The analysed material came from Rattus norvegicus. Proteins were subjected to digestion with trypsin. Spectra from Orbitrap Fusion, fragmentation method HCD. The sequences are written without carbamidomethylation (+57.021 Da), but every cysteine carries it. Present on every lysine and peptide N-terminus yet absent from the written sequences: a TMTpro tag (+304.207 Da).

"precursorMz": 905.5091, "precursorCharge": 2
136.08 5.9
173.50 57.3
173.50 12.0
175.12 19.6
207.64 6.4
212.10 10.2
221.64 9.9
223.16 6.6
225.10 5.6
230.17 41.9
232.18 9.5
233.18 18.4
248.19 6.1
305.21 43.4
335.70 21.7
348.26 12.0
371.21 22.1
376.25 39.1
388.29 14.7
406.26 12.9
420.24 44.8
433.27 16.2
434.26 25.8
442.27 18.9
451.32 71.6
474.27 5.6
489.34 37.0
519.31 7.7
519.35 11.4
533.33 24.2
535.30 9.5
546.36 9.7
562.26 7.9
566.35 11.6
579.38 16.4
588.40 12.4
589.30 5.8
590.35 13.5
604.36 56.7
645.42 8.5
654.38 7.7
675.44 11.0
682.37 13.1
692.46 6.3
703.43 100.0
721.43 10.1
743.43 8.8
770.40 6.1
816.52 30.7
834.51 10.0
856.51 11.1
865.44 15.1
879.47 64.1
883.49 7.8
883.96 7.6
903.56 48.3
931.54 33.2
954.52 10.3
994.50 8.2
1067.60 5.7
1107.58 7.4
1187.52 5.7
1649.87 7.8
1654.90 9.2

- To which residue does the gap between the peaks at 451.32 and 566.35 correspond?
  The observed gap, 115.03, agrees with the residue mass of aspartate (D), 115.03.

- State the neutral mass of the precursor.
  By the relation M = (m/z − 1.00728) × 2, M is 1809.004 Da.

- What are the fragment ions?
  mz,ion
451.32,y1 +K
566.35,y2 +D
879.47,y5 +PSE
994.50,y6 +D
1107.58,y7 +L
376.25,b1 +A
489.34,b2 +I
588.40,b3 +V
703.43,b4 +D
816.52,b5 +L
931.54,b6 +D
348.26,a1
675.44,a4
305.21,whole tag

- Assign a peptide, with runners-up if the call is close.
  AIVDLDPSEDK - very strong, 99%
Likely interfering peptide: ETFM[Oxidation]DNEIDGSHLPNLQK (3+), giving b2 535.30, y2 579.38, b3 682.37, y3 692.46, y5 903.56, b7 1187.52, y12 1654.90